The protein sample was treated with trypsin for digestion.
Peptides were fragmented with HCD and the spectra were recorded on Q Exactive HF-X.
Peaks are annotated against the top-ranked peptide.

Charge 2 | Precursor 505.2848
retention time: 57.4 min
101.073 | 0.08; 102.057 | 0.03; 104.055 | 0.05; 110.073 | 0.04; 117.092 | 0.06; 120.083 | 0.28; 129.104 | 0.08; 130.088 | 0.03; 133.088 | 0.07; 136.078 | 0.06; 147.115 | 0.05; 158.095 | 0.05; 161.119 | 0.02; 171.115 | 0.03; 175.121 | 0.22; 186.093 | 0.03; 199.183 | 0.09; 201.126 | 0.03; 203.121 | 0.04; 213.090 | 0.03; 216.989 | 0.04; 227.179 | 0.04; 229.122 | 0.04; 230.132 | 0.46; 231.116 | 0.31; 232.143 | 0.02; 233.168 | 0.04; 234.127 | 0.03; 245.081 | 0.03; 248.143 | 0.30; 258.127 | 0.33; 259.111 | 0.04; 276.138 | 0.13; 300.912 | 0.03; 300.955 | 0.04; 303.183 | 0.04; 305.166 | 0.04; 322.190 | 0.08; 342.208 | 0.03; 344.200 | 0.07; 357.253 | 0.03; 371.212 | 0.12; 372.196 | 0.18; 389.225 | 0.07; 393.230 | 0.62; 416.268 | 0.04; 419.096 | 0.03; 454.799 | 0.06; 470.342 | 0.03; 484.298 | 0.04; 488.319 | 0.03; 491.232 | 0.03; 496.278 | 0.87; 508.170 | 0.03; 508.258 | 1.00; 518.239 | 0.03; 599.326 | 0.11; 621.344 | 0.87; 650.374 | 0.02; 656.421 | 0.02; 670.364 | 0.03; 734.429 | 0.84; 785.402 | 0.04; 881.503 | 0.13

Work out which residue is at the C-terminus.
R = arginine.

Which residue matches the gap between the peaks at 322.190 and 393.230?
gap=71.040; residue=alanine (A); residue mass=71.037

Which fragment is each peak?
[(175.121, "y1 +R"), (322.190, "y2 +F"), (393.230, "y3 +A"), (508.258, "y4 +D"), (621.344, "y5 +L"), (734.429, "y6 +L"), (881.503, "y7 +F"), (276.138, "b2 +QF"), (389.225, "b3 +L"), (158.095, "y1-17"), (305.166, "y2-17"), (491.232, "y4-17"), (258.127, "b2-18"), (259.111, "b2-17"), (371.212, "b3-18"), (372.196, "b3-17"), (484.298, "b4-18"), (599.326, "b5-18"), (670.364, "b6-18"), (101.073, "a1"), (248.143, "a2"), (496.278, "prec-18(2+)"), (199.183, "internal-LL-28"), (201.126, "internal-LD-28"), (227.179, "internal-LL"), (229.122, "internal-LD"), (342.208, "internal-LLD"), (120.083, "Imm-F")]

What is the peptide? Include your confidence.
QFLLDAFR - 99%

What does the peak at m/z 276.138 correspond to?
The m/z 276.138 peak is b2, meaning the first 2 residues (QF), charge 1+.

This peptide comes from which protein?
Patatin-like phospholipase family protein (MX635_04445, A0AAW8R8G7, Carnobacterium divergens), residues 96 to 103 (shared; other genes: 1).

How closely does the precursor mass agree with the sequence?
Calculation gives m/z 505.2769, hence an error of +15.6 ppm.